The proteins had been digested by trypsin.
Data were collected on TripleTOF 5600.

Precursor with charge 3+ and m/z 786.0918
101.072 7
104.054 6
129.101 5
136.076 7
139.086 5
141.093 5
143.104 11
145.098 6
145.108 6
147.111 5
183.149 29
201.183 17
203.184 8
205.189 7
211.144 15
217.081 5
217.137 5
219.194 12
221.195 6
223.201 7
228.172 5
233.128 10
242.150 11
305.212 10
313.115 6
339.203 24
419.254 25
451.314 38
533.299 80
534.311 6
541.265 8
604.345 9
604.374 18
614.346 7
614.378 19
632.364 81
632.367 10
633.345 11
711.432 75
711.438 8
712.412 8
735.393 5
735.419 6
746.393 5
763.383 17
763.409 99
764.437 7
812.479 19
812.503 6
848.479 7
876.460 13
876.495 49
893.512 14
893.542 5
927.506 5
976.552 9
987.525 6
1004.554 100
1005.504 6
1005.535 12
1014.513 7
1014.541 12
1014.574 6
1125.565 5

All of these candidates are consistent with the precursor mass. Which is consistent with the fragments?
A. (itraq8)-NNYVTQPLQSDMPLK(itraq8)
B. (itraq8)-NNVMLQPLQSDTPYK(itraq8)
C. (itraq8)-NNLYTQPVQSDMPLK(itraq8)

Option B, (itraq8)-NNVMLQPLQSDTPYK(itraq8). b and y ions matched in the spectrum: 3 for A, 12 for B and 3 for C.

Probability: 99%
Explained peaks: 101.072 = immonium Q | 104.054 = immonium M | 136.076 = immonium Y | 183.149 = internal PL-CO | 211.144 = internal PL | 217.081 = internal DT | 242.150 = internal LQ | 305.212 = whole tag | 339.203 = internal LQP | 419.254 = b(1) | 451.314 = y(1) | 533.299 = b(2) | 541.265 = internal PLQSD | 604.374 = a(3) | 614.346 = b(3)-H2O | 614.378 = y(2) | 632.367 = b(3) | 711.432 = y(3) | 763.409 = b(4) | 812.479 = y(4) | 876.495 = b(5) | 927.506 = y(5) | 976.552 = a(6) | 987.525 = b(6)-NH3 | 1004.554 = b(6) | 1014.541 = y(6) | 1125.565 = y(7)-NH3